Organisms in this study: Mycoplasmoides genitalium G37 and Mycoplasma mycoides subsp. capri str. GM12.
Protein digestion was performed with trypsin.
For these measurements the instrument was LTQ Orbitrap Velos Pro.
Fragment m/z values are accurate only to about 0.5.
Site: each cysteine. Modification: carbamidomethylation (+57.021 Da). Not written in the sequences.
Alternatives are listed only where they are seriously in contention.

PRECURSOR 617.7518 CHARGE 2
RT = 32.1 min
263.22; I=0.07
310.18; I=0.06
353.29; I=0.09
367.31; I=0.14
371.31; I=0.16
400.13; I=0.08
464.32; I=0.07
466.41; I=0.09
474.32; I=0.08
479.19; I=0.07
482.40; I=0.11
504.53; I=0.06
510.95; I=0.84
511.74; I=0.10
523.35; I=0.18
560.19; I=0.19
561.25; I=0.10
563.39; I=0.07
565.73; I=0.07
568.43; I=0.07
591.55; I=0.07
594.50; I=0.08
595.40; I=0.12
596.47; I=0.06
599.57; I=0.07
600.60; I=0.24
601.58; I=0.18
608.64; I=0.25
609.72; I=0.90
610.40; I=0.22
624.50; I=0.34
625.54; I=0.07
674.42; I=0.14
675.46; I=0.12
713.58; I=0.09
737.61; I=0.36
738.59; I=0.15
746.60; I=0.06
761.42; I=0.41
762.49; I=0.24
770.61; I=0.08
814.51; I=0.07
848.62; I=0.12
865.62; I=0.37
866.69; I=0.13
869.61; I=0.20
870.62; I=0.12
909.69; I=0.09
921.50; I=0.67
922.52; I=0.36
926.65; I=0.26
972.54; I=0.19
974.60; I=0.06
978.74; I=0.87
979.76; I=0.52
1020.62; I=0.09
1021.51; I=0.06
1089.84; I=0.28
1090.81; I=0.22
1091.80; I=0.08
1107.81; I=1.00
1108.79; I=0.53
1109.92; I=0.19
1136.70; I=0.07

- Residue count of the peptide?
  A total of 10 residues.

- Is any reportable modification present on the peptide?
  No reportable modification.

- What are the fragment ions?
  263.22 y2+ +PF
400.13 y3+ +H
560.19 y4+ +C
674.42 y5+ +N
761.42 y6+ +S
921.50 y7+ +C
1020.62 y8+ +V
510.95 y8++
568.43 y9++ +D
474.32 b4+
972.54 b8+
609.72 p-NH3++
762.49 y6+ isotope
922.52 y7+ isotope
1021.51 y8+ isotope

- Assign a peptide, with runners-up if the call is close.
  1) VDVCSNCHPF (99%)

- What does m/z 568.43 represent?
  The ion at m/z 568.43 is y9++, corresponding to the last 9 residues (DVCSNCHPF), charge 2+.

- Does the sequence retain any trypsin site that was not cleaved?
  Missed sites: 0.

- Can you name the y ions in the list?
  y2, y3, y4, y5, y6, y7, y8 and y9.

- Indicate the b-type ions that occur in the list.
  b4 and b8.